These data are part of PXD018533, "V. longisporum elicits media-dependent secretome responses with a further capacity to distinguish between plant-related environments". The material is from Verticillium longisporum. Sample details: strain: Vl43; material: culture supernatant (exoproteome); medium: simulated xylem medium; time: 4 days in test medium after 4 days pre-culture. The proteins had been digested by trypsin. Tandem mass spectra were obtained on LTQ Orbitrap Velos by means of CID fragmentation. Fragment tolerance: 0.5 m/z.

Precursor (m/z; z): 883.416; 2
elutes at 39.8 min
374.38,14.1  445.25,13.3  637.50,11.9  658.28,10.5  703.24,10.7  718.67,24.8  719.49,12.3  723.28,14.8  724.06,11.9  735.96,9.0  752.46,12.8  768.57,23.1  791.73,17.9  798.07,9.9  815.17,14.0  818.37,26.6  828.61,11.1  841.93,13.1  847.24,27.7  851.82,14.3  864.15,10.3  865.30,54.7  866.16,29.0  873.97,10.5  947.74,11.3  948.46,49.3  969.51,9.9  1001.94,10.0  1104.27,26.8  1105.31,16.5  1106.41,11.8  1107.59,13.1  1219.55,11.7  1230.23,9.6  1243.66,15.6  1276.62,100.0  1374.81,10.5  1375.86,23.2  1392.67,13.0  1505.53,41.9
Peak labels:
374.38	y3
445.25	y4
752.46	y16++
818.37	b9
847.24	y8
948.46	y9
1219.55	y12
1276.62	y13
1375.86	y14
1392.67	b15
1505.53	b16
Peptide matches:
1. DFGAVGDGVTDDTAAINK	0.99
Chemical formula: C74H116N20O30; Calculated mass: 1764.8166 Da; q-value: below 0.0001; From protein: Glucan 1 like protein (HYQ45_005037, A0A8I3ASR9); Organism: Verticillium longisporum; Residues whose order the peaks leave open: D1-F2, G3-A4, D7-V9, D11-A14, N17-K18